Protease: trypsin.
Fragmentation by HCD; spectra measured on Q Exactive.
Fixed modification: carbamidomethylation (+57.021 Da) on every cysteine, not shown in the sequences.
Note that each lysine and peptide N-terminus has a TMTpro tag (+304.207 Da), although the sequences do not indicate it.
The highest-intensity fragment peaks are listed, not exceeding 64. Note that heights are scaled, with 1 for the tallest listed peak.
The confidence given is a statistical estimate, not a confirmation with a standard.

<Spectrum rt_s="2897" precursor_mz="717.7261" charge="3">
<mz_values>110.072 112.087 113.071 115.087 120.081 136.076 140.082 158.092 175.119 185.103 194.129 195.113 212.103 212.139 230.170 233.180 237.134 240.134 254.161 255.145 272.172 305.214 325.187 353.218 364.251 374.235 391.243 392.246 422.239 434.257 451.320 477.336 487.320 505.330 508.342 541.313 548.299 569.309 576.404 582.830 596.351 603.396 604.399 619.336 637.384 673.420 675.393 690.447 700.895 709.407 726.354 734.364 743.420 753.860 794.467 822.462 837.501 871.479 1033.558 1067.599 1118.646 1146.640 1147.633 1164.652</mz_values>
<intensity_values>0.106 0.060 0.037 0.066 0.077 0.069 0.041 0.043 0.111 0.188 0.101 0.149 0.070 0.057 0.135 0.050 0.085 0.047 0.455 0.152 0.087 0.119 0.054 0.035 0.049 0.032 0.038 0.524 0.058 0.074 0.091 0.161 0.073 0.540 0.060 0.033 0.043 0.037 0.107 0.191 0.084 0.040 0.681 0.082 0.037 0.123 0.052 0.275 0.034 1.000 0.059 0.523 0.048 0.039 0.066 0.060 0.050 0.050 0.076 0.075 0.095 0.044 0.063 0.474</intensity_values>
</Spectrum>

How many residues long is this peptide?
16 amino acid residues.

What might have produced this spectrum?
- ENADPRPPVQFPNLPR, 99%

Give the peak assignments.
112.087 R-NH3 immonium, 120.081 F immonium, 158.092 y1-NH3, 175.119 y1, 254.161 y2-H2O, 255.145 y2-NH3, 272.172 y2, 305.214 cleaved tag, 325.187 PVQ internal, 422.239 PPVQ internal, 434.257 b1, 548.299 b2, 569.309 PPVQF internal, 582.830 y10 2+, 596.351 y5, 619.336 b3, 675.393 PRPPVQ internal, 700.895 y12-NH3 2+, 709.407 y12 2+, 734.364 b4, 743.420 y6, 871.479 y7, 1067.599 y9, 1147.633 y10-NH3, 1164.652 y10

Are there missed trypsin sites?
No missed sites.

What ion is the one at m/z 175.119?
The peak at m/z 175.119 belongs to y1, i.e. the last residue (R), charge 1+.

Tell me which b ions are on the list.
b1, b2, b3 and b4.